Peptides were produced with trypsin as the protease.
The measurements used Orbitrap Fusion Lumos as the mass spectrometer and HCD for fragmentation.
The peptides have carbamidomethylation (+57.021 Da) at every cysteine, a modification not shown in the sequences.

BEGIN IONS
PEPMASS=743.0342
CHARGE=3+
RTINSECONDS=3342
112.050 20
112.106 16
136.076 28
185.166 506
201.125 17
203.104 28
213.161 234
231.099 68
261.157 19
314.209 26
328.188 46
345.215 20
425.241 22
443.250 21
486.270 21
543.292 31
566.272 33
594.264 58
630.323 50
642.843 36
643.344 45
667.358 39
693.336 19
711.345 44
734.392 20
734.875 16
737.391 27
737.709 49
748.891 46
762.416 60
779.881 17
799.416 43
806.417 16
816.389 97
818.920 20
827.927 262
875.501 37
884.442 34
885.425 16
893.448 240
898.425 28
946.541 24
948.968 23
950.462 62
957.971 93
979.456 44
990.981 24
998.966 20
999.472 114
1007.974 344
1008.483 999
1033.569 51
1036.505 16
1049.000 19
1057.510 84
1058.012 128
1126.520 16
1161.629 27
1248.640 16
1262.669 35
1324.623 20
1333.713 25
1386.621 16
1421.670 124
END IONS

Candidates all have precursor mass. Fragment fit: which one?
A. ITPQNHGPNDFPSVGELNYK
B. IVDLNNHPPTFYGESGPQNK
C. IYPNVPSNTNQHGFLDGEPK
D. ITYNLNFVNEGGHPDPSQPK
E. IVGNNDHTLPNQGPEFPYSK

Choose B, IVDLNNHPPTFYGESGPQNK.

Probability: 99%
Annotated peaks: {"136.076": "Imm-Y", "185.166": "a2", "213.161": "b2", "261.157": "y2", "328.188": "b3", "486.270": "y4", "543.292": "y5", "630.323": "y6", "711.345": "y13^2+", "734.875": "b13^2+", "779.881": "y14^2+", "806.417": "b7", "816.389": "y8", "950.462": "y17^2+", "979.456": "y9", "998.966": "y18-H2O^2+", "999.472": "y18-NH3^2+", "1007.974": "y18^2+", "1049.000": "y19-NH3^2+", "1057.510": "y19^2+", "1058.012": "y19^2+ isotope", "1126.520": "y10", "1248.640": "b11", "1324.623": "y12", "1421.670": "y13"}